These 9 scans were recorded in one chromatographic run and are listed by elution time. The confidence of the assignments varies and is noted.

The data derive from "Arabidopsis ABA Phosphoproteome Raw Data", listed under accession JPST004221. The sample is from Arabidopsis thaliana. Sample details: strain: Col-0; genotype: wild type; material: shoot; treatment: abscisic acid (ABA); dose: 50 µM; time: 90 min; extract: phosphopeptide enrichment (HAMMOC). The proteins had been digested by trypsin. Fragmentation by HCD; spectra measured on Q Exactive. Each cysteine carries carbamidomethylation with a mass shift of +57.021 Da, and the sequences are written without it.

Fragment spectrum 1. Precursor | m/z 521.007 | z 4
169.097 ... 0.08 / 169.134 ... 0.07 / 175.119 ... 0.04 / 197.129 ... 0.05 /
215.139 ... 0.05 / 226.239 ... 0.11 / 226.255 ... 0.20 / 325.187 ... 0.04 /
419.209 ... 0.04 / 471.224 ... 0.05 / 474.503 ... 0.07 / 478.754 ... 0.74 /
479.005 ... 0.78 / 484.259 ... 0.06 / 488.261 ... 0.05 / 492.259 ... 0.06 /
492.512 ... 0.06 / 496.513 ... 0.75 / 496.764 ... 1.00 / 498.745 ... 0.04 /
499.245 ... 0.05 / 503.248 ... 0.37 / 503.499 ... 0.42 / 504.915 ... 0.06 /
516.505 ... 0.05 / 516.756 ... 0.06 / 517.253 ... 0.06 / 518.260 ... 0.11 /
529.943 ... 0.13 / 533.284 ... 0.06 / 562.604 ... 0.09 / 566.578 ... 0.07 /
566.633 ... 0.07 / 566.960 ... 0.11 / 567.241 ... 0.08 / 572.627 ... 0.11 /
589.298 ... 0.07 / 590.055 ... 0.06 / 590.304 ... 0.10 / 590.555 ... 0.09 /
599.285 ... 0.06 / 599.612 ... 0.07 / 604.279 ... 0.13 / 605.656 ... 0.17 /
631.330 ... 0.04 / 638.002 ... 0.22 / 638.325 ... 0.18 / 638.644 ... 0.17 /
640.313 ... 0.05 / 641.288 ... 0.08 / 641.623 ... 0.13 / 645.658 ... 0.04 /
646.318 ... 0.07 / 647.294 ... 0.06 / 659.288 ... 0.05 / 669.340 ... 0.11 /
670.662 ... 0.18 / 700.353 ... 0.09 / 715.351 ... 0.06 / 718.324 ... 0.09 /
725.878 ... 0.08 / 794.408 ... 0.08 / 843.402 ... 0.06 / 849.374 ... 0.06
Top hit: APVQHLSSKPTHS[Phospho]FTHAR (prob. 95%)
Formula: C88H138N29O28P; Calculated mass: 2080.0004 Da; Bond coverage: 9 of 17; Measured neutral mass: 2079.999 Da
Annotation:
175.119	y1
484.259	y4
631.330	y5
567.241	y9++
718.324	y12++
843.402	y14++
562.604	y14+++
670.662	y17+++
503.248	y17++++
169.097	b2
533.284	b5
700.353	y6-H3PO4
419.209	y7-H3PO4++
518.260	y9-H3PO4++
669.340	y12-H3PO4++
725.878	y13-H3PO4++
794.408	y14-H3PO4++
496.513	p-H3PO4++++
516.505	p-H2O++++
516.756	p-NH3++++
325.187	int. PVQ
496.764	p-H3PO4++++ iso1
503.499	y17++++ iso1

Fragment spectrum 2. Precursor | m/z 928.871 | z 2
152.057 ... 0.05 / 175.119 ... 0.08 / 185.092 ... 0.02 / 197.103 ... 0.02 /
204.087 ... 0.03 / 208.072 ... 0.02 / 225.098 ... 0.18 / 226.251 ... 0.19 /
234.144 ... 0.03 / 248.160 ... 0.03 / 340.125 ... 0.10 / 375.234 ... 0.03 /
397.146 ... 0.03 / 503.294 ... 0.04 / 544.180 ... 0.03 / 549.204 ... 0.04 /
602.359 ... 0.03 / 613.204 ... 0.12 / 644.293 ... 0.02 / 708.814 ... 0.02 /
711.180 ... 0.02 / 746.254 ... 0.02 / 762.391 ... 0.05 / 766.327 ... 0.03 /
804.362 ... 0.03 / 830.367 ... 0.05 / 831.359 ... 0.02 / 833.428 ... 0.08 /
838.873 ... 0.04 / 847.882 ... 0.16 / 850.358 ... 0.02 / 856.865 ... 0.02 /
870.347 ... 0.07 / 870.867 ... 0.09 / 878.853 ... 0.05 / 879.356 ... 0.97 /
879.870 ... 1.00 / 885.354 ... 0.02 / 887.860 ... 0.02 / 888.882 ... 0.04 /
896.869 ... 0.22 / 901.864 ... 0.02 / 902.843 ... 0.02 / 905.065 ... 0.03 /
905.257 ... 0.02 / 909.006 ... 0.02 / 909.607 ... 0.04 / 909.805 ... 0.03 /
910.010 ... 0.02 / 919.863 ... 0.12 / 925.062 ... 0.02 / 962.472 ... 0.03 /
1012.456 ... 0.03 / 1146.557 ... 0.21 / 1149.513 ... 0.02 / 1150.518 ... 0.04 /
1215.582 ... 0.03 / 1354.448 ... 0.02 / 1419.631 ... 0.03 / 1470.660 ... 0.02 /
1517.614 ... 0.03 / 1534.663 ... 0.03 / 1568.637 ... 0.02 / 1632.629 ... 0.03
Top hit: SHDGM[Oxidation]S[Phospho]PSEACVQTVR (prob. 99%)
Formula: C69H114N23O31PS2; Calculated mass: 1855.7230 Da; Bond coverage: 13 of 15; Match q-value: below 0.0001; Measured neutral mass: 1855.727 Da
Annotation:
175.119	y1
375.234	y3
503.294	y4
602.359	y5
762.391	y6
833.428	y7
962.472	y8
1146.557	y10
1517.614	y13
1632.629	y14
885.354	y15++
225.098	b2
340.125	b3
397.146	b4
544.180	b5
711.180	b6
1354.448	b12
1215.582	y11-H3PO4
1419.631	y13-H3PO4
1534.663	y14-H3PO4
1568.637	y14-CH4SO
613.204	b6-H3PO4
197.103	a2
879.870	p-H3PO4++
896.869	p-CH4SO++
919.863	p-H2O++
185.092	int. PS

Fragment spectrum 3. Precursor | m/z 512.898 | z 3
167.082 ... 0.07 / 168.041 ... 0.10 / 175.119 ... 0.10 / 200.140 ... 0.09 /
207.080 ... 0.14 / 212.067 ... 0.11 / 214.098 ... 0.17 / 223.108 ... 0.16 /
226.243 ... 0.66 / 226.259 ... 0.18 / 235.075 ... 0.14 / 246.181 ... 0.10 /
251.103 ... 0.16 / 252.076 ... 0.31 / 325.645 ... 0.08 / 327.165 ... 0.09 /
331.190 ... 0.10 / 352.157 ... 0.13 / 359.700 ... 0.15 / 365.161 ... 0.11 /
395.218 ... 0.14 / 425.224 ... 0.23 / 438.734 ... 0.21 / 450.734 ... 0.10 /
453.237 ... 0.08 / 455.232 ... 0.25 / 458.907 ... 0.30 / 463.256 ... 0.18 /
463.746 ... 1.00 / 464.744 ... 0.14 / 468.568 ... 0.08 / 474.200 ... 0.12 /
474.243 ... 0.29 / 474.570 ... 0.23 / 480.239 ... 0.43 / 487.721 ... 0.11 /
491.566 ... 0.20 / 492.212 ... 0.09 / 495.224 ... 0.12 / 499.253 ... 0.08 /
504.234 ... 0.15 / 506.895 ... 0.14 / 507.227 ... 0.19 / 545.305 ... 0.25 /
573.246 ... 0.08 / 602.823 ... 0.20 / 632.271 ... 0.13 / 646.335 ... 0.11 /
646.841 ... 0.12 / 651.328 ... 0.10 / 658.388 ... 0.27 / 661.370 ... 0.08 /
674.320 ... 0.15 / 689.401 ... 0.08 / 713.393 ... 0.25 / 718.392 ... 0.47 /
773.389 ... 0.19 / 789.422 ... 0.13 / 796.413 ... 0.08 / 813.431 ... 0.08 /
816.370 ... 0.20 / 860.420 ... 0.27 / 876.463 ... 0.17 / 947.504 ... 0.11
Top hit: M[Oxidation]SGSLASAGSVS[Phospho]MKK (prob. 95%)
Formula: C58H106N17O25PS2; Calculated mass: 1535.6725 Da; Bond coverage: 5 of 14; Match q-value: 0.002; Measured neutral mass: 1535.672 Da
Annotation:
573.246	y4
816.370	y7
487.721	y9++
235.075	b2
492.212	b5
661.370	y6-H3PO4
331.190	y6-H3PO4++
718.392	y7-H3PO4
359.700	y7-H3PO4++
789.422	y8-H3PO4
395.218	y8-H3PO4++
876.463	y9-H3PO4
438.734	y9-H3PO4++
947.504	y10-H3PO4
602.823	y13-H3PO4++
646.335	y14-H3PO4++
474.200	b5-H2O
499.253	b6-CH4SO
632.271	b7-H2O
207.080	a2
480.239	p-H3PO4+++
491.566	p-CH4SO+++
506.895	p-H2O+++
507.227	p-NH3+++
646.841	y14-H3PO4++ iso1

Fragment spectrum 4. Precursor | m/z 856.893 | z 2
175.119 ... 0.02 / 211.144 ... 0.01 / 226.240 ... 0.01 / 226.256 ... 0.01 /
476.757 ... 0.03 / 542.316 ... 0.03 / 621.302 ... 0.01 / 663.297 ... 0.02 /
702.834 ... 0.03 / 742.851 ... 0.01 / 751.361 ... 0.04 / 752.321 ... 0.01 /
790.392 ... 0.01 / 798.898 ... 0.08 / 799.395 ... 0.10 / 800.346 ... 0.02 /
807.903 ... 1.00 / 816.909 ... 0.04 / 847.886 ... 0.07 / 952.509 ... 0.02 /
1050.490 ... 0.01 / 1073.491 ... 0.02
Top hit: LPYSSDVNQS[Phospho]PNRR (prob. 90%)
Formula: C68H110N23O27P; Calculated mass: 1711.7679 Da; Bond coverage: 5 of 13; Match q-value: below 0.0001; Measured neutral mass: 1711.771 Da
Annotation:
175.119	y1
542.316	y4
1050.490	y8
800.346	y13++
211.144	b2
663.297	b6
952.509	y8-H3PO4
476.757	y8-H3PO4++
621.302	y11-H3PO4++
702.834	y12-H3PO4++
751.361	y13-H3PO4++
1073.491	b10-H3PO4
807.903	p-H3PO4++
847.886	p-H2O++

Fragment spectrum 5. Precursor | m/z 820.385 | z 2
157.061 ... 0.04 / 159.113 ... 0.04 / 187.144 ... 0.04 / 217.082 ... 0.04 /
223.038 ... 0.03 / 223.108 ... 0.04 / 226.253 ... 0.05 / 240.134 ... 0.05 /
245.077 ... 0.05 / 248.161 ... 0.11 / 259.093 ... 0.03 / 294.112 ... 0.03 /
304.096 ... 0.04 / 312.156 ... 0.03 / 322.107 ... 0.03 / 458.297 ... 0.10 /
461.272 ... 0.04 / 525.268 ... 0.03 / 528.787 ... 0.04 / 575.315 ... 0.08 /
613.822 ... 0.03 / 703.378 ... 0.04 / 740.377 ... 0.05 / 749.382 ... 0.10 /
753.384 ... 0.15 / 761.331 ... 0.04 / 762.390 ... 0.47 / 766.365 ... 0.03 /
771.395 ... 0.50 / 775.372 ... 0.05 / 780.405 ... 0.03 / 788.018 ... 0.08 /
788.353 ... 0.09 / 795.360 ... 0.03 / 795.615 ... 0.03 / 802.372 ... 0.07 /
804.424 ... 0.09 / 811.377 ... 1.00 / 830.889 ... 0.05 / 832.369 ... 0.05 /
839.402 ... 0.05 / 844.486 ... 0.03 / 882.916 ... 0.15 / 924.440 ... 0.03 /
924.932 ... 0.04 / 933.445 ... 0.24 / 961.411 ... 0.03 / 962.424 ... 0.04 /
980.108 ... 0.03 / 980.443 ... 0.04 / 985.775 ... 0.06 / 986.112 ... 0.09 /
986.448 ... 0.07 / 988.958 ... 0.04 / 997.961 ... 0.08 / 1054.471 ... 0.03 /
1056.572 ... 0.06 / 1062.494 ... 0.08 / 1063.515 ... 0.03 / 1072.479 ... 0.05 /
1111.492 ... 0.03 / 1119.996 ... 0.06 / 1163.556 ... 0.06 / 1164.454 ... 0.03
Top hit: ESVT[Phospho]SPDRETPLTK (prob. 50%); ESVTS[Phospho]PDRETPLTK (prob. 40%)
The peaks do not settle the modification site.
Measured neutral mass: 1638.755 Da
Annotation under the best match:
248.161	y2
458.297	y4
844.486	y7
1056.572	y9
528.787	y9++
217.082	b2
613.822	y11-H3PO4++
1164.454	b10-H2O
771.395	p-H3PO4++
811.377	p-H2O++

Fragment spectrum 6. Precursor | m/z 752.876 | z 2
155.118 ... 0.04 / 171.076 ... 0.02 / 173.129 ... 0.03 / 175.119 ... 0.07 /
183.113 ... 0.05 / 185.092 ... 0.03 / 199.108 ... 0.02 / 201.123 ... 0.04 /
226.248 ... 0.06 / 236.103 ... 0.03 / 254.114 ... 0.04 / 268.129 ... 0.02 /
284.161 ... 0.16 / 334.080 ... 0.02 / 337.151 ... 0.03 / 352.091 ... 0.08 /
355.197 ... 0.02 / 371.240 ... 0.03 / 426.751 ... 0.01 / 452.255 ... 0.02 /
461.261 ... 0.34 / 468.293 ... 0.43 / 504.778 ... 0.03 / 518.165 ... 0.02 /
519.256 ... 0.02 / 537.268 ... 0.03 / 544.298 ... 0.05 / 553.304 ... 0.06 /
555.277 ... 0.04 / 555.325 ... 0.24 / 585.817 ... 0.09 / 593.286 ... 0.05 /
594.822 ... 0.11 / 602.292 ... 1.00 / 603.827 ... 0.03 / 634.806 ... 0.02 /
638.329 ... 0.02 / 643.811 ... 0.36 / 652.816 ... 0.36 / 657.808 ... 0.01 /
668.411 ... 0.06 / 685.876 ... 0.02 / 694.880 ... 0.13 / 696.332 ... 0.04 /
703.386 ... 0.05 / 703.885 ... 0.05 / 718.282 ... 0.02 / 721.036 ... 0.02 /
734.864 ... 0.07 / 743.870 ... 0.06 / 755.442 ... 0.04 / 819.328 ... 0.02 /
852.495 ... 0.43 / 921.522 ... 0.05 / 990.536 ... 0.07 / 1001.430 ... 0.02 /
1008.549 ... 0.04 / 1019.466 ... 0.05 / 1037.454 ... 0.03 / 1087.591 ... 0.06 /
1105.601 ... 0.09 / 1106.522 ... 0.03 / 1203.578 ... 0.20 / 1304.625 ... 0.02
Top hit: ISTPSS[Phospho]PSLSPPVR (prob. 98%)
Formula: C62H106N17O24P; Calculated mass: 1503.7334 Da; Bond coverage: 11 of 13; Measured neutral mass: 1503.737 Da
Annotation:
175.119	y1
371.240	y3
468.293	y4
555.325	y5
668.411	y6
755.442	y7
852.495	y8
426.751	y8++
1106.522	y10
1203.578	y11
602.292	y11++
1304.625	y12
652.816	y12++
696.332	y13++
201.123	b2
1037.454	b10
921.522	y9-H3PO4
461.261	y9-H3PO4++
1008.549	y10-H3PO4
504.778	y10-H3PO4++
1105.601	y11-H3PO4
553.304	y11-H3PO4++
593.286	y11-H2O++
603.827	y12-H3PO4++
643.811	y12-H2O++
183.113	b2-H2O
284.161	b3-H2O
555.277	b6-H3PO4
819.328	b8-H2O
173.129	a2
703.885	p-H3PO4++
743.870	p-H2O++
185.092	int. PS
199.108	int. TP
334.080	int. PSS[Phospho]-H2O
352.091	int. PSS[Phospho]

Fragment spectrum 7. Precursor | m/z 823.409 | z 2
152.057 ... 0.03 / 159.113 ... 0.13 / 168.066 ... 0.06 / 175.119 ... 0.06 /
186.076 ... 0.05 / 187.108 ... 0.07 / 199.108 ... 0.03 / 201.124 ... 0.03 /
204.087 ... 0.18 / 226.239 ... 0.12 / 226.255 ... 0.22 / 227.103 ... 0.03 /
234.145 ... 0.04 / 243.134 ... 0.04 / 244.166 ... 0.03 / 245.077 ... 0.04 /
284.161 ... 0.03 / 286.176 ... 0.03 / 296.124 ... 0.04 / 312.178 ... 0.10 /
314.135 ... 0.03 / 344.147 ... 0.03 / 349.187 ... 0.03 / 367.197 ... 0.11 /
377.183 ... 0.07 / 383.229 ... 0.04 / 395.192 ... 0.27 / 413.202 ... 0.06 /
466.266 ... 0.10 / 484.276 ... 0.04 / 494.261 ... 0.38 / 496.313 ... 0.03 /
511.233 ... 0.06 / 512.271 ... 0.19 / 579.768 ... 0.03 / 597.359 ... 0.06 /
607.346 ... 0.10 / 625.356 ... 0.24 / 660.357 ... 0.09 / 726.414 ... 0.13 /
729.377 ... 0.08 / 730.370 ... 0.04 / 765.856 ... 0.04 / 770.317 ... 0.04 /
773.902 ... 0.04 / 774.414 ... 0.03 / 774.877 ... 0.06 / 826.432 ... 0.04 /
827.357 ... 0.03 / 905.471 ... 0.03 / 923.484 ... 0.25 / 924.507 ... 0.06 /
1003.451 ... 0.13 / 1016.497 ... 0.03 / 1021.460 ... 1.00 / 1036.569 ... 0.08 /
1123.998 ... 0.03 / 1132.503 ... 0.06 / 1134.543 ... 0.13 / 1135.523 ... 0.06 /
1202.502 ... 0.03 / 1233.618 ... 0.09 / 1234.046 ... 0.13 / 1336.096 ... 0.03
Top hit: EPSVVIPPS[Phospho]PETVSK (prob. 98%)
Formula: C70H117N16O27P; Calculated mass: 1644.8012 Da; Bond coverage: 8 of 14; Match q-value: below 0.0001; Measured neutral mass: 1644.803 Da
Annotation:
234.145	y2
660.357	y6
827.357	y7
1021.460	y9
511.233	y9++
1134.543	y10
1233.618	y11
227.103	b2
314.135	b3
413.202	b4
512.271	b5
625.356	b6
729.377	y7-H3PO4
826.432	y8-H3PO4
923.484	y9-H3PO4
1003.451	y9-H2O
1036.569	y10-H3PO4
296.124	b3-H2O
395.192	b4-H2O
494.261	b5-H2O
607.346	b6-H2O
199.108	a2
484.276	a5
597.359	a6
774.414	p-H3PO4++
159.113	int. SV-CO
187.108	int. SV
201.124	int. TV
284.161	int. PSV
286.176	int. SVV
383.229	int. PSVV
496.313	int. PSVVI

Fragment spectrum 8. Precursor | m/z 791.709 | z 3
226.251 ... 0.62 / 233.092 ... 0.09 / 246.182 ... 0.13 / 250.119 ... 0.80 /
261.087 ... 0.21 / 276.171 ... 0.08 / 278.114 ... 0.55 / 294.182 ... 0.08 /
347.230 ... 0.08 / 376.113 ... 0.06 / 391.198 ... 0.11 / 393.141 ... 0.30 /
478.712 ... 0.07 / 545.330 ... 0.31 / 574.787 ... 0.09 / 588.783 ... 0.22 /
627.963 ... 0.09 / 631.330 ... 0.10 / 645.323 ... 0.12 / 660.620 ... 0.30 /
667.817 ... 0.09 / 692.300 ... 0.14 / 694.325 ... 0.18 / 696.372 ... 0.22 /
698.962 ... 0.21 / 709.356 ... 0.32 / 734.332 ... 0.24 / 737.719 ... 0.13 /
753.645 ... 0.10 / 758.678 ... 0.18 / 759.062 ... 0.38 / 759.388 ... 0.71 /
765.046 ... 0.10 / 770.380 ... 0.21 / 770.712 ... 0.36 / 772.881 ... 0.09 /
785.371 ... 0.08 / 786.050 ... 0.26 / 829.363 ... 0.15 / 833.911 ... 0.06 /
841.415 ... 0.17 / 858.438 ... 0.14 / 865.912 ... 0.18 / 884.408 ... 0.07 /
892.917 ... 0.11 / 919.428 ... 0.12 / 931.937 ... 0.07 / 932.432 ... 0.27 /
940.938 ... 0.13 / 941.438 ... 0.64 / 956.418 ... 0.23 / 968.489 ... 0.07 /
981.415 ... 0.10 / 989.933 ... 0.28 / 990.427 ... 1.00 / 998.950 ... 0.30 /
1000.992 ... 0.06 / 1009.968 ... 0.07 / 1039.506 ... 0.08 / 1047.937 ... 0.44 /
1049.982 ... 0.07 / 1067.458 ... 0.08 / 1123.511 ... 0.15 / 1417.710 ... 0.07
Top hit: KFDWDHPLHLQPM[Oxidation]S[Phospho]PTTVK (prob. 99%)
Formula: C105H158N27O32PS; Calculated mass: 2372.1025 Da; Bond coverage: 11 of 18; Measured neutral mass: 2372.105 Da
Annotation:
246.182	y2
347.230	y3
545.330	y5
956.418	y8
478.712	y8++
667.817	y11++
772.881	y13++
841.415	y14++
276.171	b2
391.198	b3
692.300	b5
829.363	b6
1039.506	b8
588.783	b9++
645.323	b10++
1417.710	b11
709.356	b11++
694.325	y6-H2O
858.438	y8-H3PO4
1067.458	y9-NH3
865.912	b14-H3PO4++
770.380	p-CH4SO+++
770.712	p-CH4SO+++ iso1

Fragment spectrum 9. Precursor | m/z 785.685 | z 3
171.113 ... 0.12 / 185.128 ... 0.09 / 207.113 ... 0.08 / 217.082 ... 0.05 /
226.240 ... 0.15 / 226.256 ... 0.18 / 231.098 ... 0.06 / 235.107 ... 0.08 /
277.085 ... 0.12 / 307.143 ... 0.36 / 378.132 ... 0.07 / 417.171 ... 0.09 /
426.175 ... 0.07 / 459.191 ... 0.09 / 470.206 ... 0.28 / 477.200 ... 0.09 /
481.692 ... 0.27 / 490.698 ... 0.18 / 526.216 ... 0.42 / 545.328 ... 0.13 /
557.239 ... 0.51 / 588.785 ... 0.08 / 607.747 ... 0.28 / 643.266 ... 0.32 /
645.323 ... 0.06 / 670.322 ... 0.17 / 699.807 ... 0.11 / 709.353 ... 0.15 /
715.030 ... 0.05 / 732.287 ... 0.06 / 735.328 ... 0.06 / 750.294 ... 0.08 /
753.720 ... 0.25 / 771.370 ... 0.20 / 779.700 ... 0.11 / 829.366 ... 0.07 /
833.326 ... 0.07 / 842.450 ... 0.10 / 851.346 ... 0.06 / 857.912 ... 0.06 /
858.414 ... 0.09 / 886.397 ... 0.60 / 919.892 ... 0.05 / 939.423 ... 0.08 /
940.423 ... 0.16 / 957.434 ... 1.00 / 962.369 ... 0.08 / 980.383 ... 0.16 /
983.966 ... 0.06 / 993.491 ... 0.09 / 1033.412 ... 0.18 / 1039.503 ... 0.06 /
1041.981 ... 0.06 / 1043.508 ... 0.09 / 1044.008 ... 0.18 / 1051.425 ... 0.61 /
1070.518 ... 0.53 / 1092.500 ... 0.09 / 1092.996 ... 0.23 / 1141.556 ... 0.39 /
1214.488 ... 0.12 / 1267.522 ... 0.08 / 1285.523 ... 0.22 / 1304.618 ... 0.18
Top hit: M[Oxidation]ETVGSETEAYAIADTISYCK (prob. 99%)
Formula: C99H155N23O39S2; Calculated mass: 2354.0294 Da; Bond coverage: 16 of 20; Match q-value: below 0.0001; Measured neutral mass: 2354.033 Da
Annotation:
307.143	y2
470.206	y3
557.239	y4
670.322	y5
771.370	y6
886.397	y7
957.434	y8
1070.518	y9
1141.556	y10
1304.618	y11
277.085	b2
378.132	b3
477.200	b4
750.294	b7
851.346	b8
980.383	b9
1051.425	b10
1214.488	b11
1285.523	b12
939.423	y8-H2O
459.191	b4-H2O
732.287	b7-H2O
962.369	b9-H2O
1033.412	b10-H2O
1267.522	b12-H2O
185.128	int. AI
207.113	int. AY-CO
217.082	int. SE
231.098	int. ET
235.107	int. AY